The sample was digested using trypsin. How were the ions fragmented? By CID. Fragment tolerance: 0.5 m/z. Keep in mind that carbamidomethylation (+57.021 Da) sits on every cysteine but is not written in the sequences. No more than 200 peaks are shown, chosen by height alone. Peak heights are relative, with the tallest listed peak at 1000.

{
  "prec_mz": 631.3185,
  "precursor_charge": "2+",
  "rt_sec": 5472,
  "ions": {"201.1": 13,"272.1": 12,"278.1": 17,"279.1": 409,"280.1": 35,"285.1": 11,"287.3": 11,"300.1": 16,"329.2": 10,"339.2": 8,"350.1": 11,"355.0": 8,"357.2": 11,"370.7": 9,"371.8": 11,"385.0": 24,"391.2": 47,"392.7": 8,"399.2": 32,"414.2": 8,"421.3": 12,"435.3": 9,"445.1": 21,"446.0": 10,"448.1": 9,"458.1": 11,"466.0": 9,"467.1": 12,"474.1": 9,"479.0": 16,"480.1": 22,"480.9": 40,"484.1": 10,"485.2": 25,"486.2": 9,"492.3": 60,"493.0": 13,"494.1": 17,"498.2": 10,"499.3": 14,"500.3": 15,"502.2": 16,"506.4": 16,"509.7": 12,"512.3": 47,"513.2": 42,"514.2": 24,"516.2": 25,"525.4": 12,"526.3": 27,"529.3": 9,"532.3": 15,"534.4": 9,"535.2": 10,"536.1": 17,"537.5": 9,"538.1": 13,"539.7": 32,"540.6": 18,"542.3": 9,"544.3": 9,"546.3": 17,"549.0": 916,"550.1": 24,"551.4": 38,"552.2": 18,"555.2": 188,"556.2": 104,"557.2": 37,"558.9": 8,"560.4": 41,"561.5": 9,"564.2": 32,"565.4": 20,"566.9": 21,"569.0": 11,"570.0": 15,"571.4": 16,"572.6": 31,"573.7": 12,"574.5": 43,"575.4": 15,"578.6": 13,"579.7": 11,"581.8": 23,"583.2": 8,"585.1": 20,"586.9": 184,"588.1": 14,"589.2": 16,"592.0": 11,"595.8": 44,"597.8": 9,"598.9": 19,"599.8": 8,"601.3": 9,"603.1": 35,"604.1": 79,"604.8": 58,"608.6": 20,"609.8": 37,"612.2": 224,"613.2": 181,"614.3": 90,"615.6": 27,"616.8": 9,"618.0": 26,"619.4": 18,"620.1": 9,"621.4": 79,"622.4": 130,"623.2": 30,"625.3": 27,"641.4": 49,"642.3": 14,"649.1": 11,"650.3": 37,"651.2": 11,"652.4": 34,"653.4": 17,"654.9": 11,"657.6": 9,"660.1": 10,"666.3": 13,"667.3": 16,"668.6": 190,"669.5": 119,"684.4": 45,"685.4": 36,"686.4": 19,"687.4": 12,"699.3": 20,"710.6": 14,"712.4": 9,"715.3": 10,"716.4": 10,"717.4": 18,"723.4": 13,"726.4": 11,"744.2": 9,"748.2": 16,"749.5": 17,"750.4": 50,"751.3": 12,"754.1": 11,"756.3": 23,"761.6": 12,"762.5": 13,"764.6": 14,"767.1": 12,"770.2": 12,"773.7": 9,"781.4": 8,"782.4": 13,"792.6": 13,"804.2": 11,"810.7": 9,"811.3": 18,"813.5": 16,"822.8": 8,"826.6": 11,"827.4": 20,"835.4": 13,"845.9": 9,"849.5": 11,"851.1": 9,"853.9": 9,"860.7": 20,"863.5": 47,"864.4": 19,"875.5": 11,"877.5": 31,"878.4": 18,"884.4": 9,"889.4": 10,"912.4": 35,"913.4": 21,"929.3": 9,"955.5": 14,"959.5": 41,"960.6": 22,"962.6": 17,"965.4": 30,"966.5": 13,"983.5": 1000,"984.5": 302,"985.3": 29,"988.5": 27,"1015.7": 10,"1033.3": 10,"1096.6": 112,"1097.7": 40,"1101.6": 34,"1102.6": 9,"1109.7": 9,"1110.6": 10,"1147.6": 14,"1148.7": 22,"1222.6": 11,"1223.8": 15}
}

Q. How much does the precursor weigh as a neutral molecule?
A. 1260.622 Da, where the mass equals 2 times (m/z − 1.00728).

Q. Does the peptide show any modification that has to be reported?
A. Modifications to report: none.

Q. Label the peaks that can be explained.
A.
279.1,y2
621.4,y6
750.4,y7
863.5,y8
399.2,b4
512.3,b5
641.4,b6
827.4,b8
983.5,b10
622.4,p-H2O 2+
642.3,b6 M+1
751.3,y7 M+1
864.4,y8 M+1
984.5,b10 M+1

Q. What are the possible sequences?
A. DIAVLEDAGVPY
Estimated confidence: high

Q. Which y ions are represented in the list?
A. y2, y6, y7 and y8.

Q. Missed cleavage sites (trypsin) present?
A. No, none.

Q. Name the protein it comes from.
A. D-amino acid dehydrogenase (dadA, P0A6J7), residues 153 to 164.

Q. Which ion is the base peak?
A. Identity of m/z 983.5: b10 - the first 10 residues (DIAVLEDAGV), charge 1+.